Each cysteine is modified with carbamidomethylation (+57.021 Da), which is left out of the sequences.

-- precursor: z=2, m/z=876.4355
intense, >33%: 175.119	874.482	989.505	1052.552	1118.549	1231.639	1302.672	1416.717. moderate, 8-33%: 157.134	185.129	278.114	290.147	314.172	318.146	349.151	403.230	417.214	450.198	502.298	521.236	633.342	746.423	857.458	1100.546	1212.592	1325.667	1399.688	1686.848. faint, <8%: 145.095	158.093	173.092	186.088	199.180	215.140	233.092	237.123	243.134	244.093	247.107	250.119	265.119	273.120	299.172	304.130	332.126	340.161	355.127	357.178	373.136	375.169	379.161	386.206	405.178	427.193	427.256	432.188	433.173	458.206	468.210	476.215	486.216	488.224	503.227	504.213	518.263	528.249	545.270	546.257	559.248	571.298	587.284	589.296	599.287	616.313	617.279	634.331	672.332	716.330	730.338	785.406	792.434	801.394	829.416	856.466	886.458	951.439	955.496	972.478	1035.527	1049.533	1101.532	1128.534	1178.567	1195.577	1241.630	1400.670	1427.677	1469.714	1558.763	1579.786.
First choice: no confident match

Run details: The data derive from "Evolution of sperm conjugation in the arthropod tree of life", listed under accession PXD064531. The sample: organism: Lepyronia quadrangularis; material: spermatostyles (pooled from several males); extract: SDS-PAGE gel slice, in-gel tryptic digest; fraction: gel slice 3. Digestion protease: trypsin. Run on Orbitrap Fusion Lumos.